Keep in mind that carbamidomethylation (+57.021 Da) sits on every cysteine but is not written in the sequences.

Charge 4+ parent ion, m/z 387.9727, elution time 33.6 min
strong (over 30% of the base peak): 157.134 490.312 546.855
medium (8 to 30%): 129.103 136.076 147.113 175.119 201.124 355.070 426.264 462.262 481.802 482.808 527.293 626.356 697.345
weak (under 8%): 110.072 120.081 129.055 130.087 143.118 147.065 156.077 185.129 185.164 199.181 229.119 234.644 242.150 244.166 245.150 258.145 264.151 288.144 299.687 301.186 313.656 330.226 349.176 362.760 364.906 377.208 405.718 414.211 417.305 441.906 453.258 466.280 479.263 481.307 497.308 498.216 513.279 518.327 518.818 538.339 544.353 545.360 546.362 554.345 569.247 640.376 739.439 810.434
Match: LLRQEVIACYRK (99%)
Molecular formula: C68H117N21O18S; Matched intensity: 20%; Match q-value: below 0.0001; Source protein: Uncharacterized protein (Esi_0228_0033, D7FS72); Position in protein: 53-64; Stretches of unproven order: L2-E5, Y10-R11
Identified fragments:
129.103  y1-H2O
130.087  y1-NH3
136.076  imm Y
147.113  y1
199.181  a2
313.656  y4^2
349.176  y5^2
405.718  y6^2
466.280  y3
479.263  y11^3
640.376  b5
697.345  y5
739.439  b6
810.434  y6

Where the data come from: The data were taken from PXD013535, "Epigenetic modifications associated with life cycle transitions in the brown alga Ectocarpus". The sample material stems from Ectocarpus siliculosus. The sample: strain: Ec32; material: histones from isolated nuclei; extract: acid-extracted histones, SDS-PAGE gel band, protease digest. The protein sample was treated with trypsin for digestion. Data were collected with HCD fragmentation on Q Exactive HF-X.